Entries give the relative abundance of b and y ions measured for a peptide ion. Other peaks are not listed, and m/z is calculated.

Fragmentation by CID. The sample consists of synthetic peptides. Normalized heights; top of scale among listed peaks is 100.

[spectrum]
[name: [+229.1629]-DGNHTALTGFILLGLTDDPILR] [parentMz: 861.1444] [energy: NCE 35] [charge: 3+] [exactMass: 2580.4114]
(1356.711,2) (b11+);
(1338.799,1) (y12+);
(1243.627,1) (b10+);
(1225.715,6) (y11+);
(1204.157,31) (b21++);
(1147.615,12) (b20++);
(1119.118,2) (y21++);
(1112.631,13) (y10+);
(1096.558,1) (b9+);
(1091.073,2) (b19++);
(1042.547,46) (b18++);
(1039.537,3) (b8+);
(1033.586,4) (y19++);
(999.547,63) (y9+);
(985.033,33) (b17++);
(965.056,2) (y18++);
(942.525,19) (y8+);
(938.489,4) (b7+);
(927.520,47) (b16++);
(914.533,2) (y17++);
(879.014,2) (y16++);
(876.996,10) (b15++);
(829.441,48) (y7+);
(825.405,7) (b6+);
(822.472,4) (y15++);
(820.454,76) (b14++);
(791.943,97) (b13++);
(771.948,2) (y14++);
(754.368,1) (b5+);
(743.437,2) (y13++);
(735.401,100) (b12++);
(728.394,31) (y6+);
(678.859,36) (b11++);
(669.903,4) (y12++);
(653.320,1) (b4+);
(622.317,23) (b10++);
(613.367,14) (y5+);
(548.783,5) (b9++);
(520.272,2) (b8++);
(516.262,1) (b3+);
(498.340,22) (y4+);
(471.766,1) (y8++);
(469.748,2) (b7++);
(413.206,2) (b6++);
(377.688,2) (b5++);
(288.203,2) (y2+)

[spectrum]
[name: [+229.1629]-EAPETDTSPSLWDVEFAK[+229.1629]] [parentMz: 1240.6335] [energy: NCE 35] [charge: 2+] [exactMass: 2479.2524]
(1953.964,2) (y15+);
(1886.886,15) (b15+);
(1824.922,19) (y14+);
(1757.843,10) (b14+);
(1723.874,11) (y13+);
(1658.775,61) (b13+);
(1608.847,87) (y12+);
(1543.748,14) (b12+);
(1507.799,26) (y11+);
(1420.767,68) (y10+);
(1357.668,12) (b11+);
(1323.715,8) (y9+);
(1244.584,6) (b10+);
(1157.552,6) (b9+);
(1123.599,32) (y7+);
(1061.531,20) (y17++);
(1060.500,31) (b8+);
(1026.012,5) (y16++);
(977.486,6) (y15++);
(973.468,20) (b7+);
(937.519,30) (y6+);
(912.964,2) (y14++);
(872.420,100) (b6+);
(822.492,52) (y5+);
(804.927,2) (y12++);
(757.393,9) (b5+);
(754.403,1) (y11++);
(723.424,18) (y4+);
(656.345,19) (b4+);
(594.381,18) (y3+);
(527.303,5) (b3+);
(447.313,4) (y2+);
(430.250,36) (b2+);
(376.276,12) (y1+);
(359.213,6) (b1+)

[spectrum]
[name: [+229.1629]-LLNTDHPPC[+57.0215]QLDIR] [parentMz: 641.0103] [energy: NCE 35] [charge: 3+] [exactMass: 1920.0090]
(998.509,5) (y8+);
(923.515,19) (b6+);
(901.456,4) (y7+);
(873.956,2) (b13++);
(817.414,100) (b12++);
(786.456,12) (b5+);
(759.900,1) (b11++);
(703.358,1) (b10++);
(568.287,3) (y9++);
(510.787,1) (b7++);
(499.758,14) (y8++);
(462.261,7) (b6++);
(288.203,33) (y2+)

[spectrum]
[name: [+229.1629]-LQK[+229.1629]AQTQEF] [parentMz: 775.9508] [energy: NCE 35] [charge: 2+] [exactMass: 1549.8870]
(1256.773,1) (b7+);
(1208.647,10) (y8+);
(1128.714,6) (b6+);
(1080.589,7) (y7+);
(1027.666,13) (b5+);
(899.608,8) (b4+);
(828.571,8) (b3+);
(723.331,1) (y6+);
(693.411,100) (b8++);
(628.890,48) (b7++);
(564.861,25) (b6++);
(524.235,1) (y4+);
(514.337,33) (b5++);
(471.313,6) (b2+);
(450.308,7) (b4++);
(343.254,8) (b1+)

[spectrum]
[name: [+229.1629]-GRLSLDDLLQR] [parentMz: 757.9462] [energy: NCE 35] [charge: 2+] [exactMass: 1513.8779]
(1340.774,14) (b10+);
(1212.715,6) (b9+);
(1099.631,3) (b8+);
(1072.600,11) (y9+);
(986.547,88) (b7+);
(959.516,6) (y8+);
(872.484,30) (y7+);
(871.520,87) (b6+);
(670.890,15) (b10++);
(644.373,86) (y5+);
(643.409,2) (b4+);
(606.861,8) (b9++);
(556.377,2) (b3+);
(550.319,5) (b8++);
(529.346,100) (y4+);
(493.777,18) (b7++);
(443.293,5) (b2+);
(436.264,7) (b6++);
(416.262,2) (y3+);
(303.178,2) (y2+);
(287.192,1) (b1+)

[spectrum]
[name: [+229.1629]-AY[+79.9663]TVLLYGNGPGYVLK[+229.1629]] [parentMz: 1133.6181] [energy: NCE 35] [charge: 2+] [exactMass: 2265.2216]
(1966.029,2) (y15+);
(1890.960,17) (b15+);
(1777.876,10) (b14+);
(1722.999,4) (y14+);
(1678.808,7) (b13+);
(1621.952,5) (y13+);
(1522.883,25) (y12+);
(1515.745,4) (b12+);
(1458.723,2) (b11+);
(1409.799,37) (y11+);
(1361.670,19) (b10+);
(1304.649,28) (b9+);
(1296.715,74) (y10+);
(1190.606,11) (b8+);
(1133.584,5) (b7+);
(1076.630,61) (y8+);
(983.518,4) (y15++);
(970.521,100) (b6+);
(962.587,49) (y7+);
(905.566,33) (y6+);
(862.003,2) (y14++);
(857.437,75) (b5+);
(811.479,2) (y13++);
(808.513,4) (y5+);
(751.492,9) (y4+);
(744.353,34) (b4+);
(705.403,1) (y11++);
(645.285,9) (b3+);
(588.428,16) (y3+);
(544.237,9) (b2+);
(489.360,20) (y2+);
(376.276,28) (y1+)

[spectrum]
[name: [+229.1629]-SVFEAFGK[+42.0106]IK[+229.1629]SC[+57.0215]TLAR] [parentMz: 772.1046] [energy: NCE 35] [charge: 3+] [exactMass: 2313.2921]
(1622.925,2) (y12+);
(1551.888,3) (y11+);
(1404.819,7) (y10+);
(1347.798,3) (y9+);
(1250.698,13) (b9+);
(1177.693,14) (y8+);
(1137.614,20) (b8+);
(1070.597,87) (b15++);
(1064.608,32) (y7+);
(1035.079,39) (b14++);
(999.556,55) (y15++);
(978.537,31) (b13++);
(967.509,13) (b7+);
(950.022,80) (y14++);
(928.013,17) (b12++);
(910.487,25) (b6+);
(876.487,29) (y13++);
(847.998,10) (b11++);
(811.966,100) (y12++);
(804.482,59) (b10++);
(776.448,11) (y11++);
(763.419,20) (b5+);
(707.350,33) (y6+);
(702.913,19) (y10++);
(692.382,58) (b4+);
(674.403,14) (y9++);
(625.853,2) (b9++);
(620.318,11) (y5+);
(589.350,16) (y8++);
(569.311,5) (b8++);
(563.339,19) (b3+);
(532.808,14) (y7++);
(460.288,5) (y4+);
(416.271,24) (b2+);
(359.240,4) (y3+);
(317.202,18) (b1+);
(310.663,1) (y5++);
(246.156,2) (y2+);
(230.648,20) (y4++)

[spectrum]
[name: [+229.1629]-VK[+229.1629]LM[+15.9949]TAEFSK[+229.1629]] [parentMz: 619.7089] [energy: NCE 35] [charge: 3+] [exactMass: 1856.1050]
(1171.623,3) (y8+);
(1058.539,5) (y7+);
(911.504,51) (y6+);
(810.456,95) (y5+);
(799.581,8) (b3+);
(764.944,51) (y9++);
(741.426,38) (b9++);
(739.419,100) (y4+);
(697.910,76) (b8++);
(686.497,8) (b2+);
(624.375,49) (b7++);
(610.376,86) (y3+);
(586.315,5) (y8++);
(559.854,46) (b6++);
(529.773,8) (y7++);
(524.335,57) (b5++);
(473.812,35) (b4++);
(463.308,95) (y2+);
(456.255,5) (y6++);
(400.294,38) (b3++);
(376.276,46) (y1+);
(343.752,38) (b2++);
(329.239,38) (b1+)

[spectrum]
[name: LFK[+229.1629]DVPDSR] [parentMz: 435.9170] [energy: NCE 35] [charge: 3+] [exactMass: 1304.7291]
(832.513,3) (b5+);
(733.445,1) (b4+);
(688.326,2) (y6+);
(618.418,4) (b3+);
(596.830,1) (y8++);
(573.299,3) (y5+);
(566.316,2) (b8++);
(523.296,17) (y7++);
(474.231,100) (y4+);
(416.760,92) (b5++);
(377.178,2) (y3+);
(367.226,8) (b4++);
(344.667,2) (y6++);
(309.712,4) (b3++);
(262.151,11) (y2+);
(261.160,3) (b2+);
(237.619,9) (y4++)

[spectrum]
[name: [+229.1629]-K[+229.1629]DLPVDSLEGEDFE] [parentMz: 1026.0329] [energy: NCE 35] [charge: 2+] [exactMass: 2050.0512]
(1512.867,1) (b10+);
(1455.846,5) (b9+);
(1349.611,10) (y12+);
(1326.803,6) (b8+);
(1236.527,5) (y11+);
(1213.719,3) (b7+);
(1126.687,38) (b6+);
(1011.660,5) (b5+);
(952.506,20) (b13++);
(925.379,6) (y8+);
(912.592,2) (b4+);
(878.972,100) (b12++);
(838.346,2) (y7+);
(821.459,23) (b11++);
(815.539,16) (b3+);
(756.937,9) (b10++);
(728.427,30) (b9++);
(725.262,3) (y6+);
(702.455,40) (b2+);
(663.905,8) (b8++);
(607.363,6) (b7++);
(596.220,2) (y5+);
(587.428,5) (b1+)

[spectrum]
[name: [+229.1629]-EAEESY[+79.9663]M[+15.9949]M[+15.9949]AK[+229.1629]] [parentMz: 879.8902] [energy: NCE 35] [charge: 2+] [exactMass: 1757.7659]
(1400.568,23) (y9+);
(1383.505,30) (b9+);
(1329.531,6) (y8+);
(1312.468,12) (b8+);
(1200.488,6) (y7+);
(1165.432,23) (b7+);
(1071.445,50) (y6+);
(1018.397,10) (b6+);
(984.413,9) (y5+);
(775.367,23) (b5+);
(741.384,12) (y4+);
(700.787,6) (y9++);
(688.335,100) (b4+);
(665.269,4) (y8++);
(600.748,2) (y7++);
(594.348,18) (y3+);
(559.292,80) (b3+);
(536.226,1) (y6++);
(447.313,26) (y2+);
(430.250,39) (b2+);
(376.276,54) (y1+);
(359.213,40) (b1+)